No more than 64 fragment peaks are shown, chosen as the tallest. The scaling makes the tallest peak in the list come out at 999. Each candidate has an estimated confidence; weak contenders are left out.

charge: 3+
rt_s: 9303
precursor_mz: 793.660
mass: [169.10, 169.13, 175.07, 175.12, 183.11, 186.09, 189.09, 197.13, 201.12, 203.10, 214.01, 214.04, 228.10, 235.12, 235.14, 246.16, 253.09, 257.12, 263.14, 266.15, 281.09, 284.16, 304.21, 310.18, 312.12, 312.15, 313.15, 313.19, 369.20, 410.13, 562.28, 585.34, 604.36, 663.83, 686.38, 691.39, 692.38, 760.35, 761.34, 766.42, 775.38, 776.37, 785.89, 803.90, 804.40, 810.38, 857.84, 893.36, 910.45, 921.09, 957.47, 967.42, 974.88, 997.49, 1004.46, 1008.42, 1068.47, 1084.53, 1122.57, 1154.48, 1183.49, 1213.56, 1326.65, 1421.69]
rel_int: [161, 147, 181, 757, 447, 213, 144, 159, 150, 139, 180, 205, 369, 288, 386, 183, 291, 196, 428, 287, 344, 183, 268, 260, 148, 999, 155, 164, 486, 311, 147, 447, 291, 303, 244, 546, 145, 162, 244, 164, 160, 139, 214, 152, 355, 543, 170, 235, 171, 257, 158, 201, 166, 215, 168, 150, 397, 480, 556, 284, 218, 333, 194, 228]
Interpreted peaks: y1 (175.12); y5 (604.36); y6 (691.39); y8 (967.42); y9 (1068.47); y10 (1183.49); y15++ (857.84); y16++ (893.36); y17++ (974.88); b2 (175.07); b3-H2O (228.10); internal AGQ (257.12)
Putative peptide: SSAGQYAASDEEDTC[Carboxymethyl]DSPGFKR, 0.90
Mods: carboxymethylation on C15; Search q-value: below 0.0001

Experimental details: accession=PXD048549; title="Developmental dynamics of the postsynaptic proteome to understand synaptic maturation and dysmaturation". The study's record names Callithrix jacchus and Mus musculus. Conditions of this sample: health: normal; time: adult; extract: postsynaptic density fraction. Proteolysis: trypsin. Spectra were acquired by HCD fragmentation; the instrument was Q Exactive HF-X.